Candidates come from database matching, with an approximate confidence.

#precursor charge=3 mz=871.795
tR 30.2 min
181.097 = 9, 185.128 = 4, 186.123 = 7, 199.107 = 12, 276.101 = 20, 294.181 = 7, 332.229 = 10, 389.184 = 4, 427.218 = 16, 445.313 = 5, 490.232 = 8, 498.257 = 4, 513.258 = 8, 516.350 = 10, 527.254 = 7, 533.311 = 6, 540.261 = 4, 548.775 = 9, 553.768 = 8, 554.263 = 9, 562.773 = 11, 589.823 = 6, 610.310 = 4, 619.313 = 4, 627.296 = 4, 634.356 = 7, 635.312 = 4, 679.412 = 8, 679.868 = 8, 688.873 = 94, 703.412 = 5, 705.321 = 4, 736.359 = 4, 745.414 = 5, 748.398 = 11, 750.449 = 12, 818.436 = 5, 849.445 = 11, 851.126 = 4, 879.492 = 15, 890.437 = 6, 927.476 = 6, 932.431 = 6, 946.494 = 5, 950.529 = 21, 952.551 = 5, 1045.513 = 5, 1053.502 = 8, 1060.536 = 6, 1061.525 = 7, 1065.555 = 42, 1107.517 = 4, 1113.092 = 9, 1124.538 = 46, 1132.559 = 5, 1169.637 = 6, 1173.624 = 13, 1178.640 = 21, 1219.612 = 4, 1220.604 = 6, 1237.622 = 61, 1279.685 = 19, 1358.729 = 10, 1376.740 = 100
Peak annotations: 332.229: y3+ +GKK, 445.313: y4+ +I, 516.350: y5+ +A, 679.412: y6+ +Y, 750.449: y7+ +A, 879.492: y8+ +E, 950.529: y9+ +A, 1065.555: y10+ +D, 1178.640: y11+ +I, 589.823: y11++, 1279.685: y12+ +T, 1376.740: y13+ +P, 688.873: y13++, 745.414: y14++ +I, 1113.092: y21++, 1169.637: y22++ +L, 276.101: b3+ +GAM[Oxidation], 389.184: b4+ +L, 490.232: b5+ +T, 705.321: b7+ +NT, 890.437: b9+ +GK, 1053.502: b10+ +Y, 527.254: b10++, 1124.538: b11+ +A, 562.773: b11++, 1237.622: b12+ +I, 619.313: b12++, 1358.729: y13-H2O+, 679.868: y13-H2O++, 1060.536: b11-CH4SO+, 1107.517: b11-NH3+, 553.768: b11-H2O++, 554.263: b11-NH3++, 1173.624: b12-CH4SO+, 1219.612: b12-H2O+, 1220.604: b12-NH3+, 610.310: b12-H2O++, 1132.559: b22-H2O++, 181.097: internal PT-H2O, 185.128: internal AI, 186.123: internal GK, 199.107: internal PT, 427.218: internal PTID, 498.257: internal PTIDA, 627.296: internal PTIDAE
Candidate sequences: {"GAM[Oxidation]LTNTGKYAIPTIDAEAYAIGKK": "99%"}
Monoisotopic mass: 2612.3520 Da | Organism: Homo sapiens | Precursor neutral mass: 2612.363 Da | Stretches of unproven order: G1-M3, N6-T7, G8-K9, G23-K25

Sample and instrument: Organism(s): Homo sapiens. Sample details: strain: HEK293T; material: cells. The proteins underwent trypsin digestion. The technique used to fragment the peptides was HCD.